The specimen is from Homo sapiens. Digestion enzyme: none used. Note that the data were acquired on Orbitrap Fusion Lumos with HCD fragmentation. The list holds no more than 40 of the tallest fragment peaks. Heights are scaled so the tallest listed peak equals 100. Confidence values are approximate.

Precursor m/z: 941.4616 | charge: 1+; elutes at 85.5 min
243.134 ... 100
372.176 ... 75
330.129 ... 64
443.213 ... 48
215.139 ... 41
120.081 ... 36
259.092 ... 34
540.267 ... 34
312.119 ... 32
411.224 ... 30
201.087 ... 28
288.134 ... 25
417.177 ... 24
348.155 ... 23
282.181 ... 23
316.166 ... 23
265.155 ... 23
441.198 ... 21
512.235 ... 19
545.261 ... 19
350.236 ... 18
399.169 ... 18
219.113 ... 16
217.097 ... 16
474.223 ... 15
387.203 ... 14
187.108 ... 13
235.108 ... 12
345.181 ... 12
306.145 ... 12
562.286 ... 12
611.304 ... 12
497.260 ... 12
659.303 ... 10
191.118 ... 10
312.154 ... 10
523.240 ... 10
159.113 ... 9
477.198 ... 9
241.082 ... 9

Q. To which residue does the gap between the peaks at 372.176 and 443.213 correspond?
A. They sit 71.037 apart, and that matches alanine (A) (residue mass 71.037).

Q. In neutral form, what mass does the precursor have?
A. 940.454 Da. Working: subtract the proton mass 1.00728 from the m/z, then multiply by 1.

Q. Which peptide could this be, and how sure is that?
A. {"LEEAFSVF": "99%"}

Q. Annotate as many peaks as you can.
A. immonium F at 120.081, a2 at 215.139, b2 at 243.134, y2 at 265.155, internal AFS-H2O at 288.134, internal AFS at 306.145, internal EEA-H2O at 312.119, internal EEA at 330.129, internal EAF at 348.155, b3 at 372.176, b4 at 443.213, internal EEAF at 477.198, b6-H2O at 659.303